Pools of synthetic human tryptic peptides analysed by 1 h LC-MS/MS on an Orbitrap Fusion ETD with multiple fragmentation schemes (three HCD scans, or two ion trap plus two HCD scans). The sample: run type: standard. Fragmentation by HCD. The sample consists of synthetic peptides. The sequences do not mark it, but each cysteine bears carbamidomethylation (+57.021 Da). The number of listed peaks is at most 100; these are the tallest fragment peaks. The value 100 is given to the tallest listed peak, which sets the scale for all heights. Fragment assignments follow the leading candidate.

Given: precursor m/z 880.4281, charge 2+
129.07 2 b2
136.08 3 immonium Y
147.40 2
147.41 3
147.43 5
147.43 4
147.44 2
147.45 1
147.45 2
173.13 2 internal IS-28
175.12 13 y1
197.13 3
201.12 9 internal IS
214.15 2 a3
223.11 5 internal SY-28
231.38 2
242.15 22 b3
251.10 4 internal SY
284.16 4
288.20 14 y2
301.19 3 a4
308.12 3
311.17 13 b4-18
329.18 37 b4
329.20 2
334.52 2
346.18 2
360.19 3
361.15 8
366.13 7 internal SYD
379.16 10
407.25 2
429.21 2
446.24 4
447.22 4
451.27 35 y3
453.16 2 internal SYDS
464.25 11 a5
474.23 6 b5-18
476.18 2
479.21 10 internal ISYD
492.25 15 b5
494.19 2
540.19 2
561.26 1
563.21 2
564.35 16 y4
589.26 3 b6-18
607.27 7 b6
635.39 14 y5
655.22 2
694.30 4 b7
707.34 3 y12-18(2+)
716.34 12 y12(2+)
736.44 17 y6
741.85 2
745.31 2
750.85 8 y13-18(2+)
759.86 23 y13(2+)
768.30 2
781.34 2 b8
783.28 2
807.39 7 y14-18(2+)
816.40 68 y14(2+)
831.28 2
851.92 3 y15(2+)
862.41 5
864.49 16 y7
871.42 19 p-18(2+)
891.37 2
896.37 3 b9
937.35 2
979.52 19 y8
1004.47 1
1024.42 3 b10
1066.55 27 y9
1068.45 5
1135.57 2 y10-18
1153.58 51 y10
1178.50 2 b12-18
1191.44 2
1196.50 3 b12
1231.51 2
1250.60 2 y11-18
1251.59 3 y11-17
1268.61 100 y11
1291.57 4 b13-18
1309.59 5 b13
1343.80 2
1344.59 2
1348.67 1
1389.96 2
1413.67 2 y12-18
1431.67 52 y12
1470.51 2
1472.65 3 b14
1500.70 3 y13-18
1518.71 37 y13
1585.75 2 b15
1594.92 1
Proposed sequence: GAISYDSSDQTALYIR - 0.99
Chemical formula: C76H118N20O28
Calculated mass: 1758.8424 Da
Bond coverage: 15 of 15
Neutral mass: 1758.842 Da
Order taken from the database: none